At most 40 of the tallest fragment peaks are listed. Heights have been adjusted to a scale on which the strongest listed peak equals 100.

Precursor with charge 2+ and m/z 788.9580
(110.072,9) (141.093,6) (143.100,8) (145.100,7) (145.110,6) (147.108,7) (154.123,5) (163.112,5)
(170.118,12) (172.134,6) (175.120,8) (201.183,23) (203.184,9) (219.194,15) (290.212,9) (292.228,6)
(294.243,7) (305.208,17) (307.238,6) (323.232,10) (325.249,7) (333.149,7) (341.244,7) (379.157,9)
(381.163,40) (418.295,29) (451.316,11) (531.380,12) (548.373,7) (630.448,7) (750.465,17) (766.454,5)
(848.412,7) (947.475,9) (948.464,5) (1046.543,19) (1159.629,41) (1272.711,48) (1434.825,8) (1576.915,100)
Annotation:
y1 +R 175.12
y7 947.48
y8 +V 1046.54
y9 +L 1159.63
b1 +[iTRAQ8plex]-L 418.30
b2 +L 531.38
b3 +V 630.45
parent 1576.92
imm(H) 110.07
Shortlist: {"[iTRAQ8plex]-LLVHQRMHT[Dehydrated]R": "35%"}
Neutral mass: 1575.901 Da

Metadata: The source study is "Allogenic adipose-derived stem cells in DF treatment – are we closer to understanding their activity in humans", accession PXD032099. The sample comes from Homo sapiens. Recorded for this sample: material: wound scraping; clinical group: neuropathic diabetic foot ulcer. Protein cleavage by trypsin. Measured on Q Exactive. Fragment m/z values are singly charged equivalents where a charge could be assigned, and as recorded otherwise.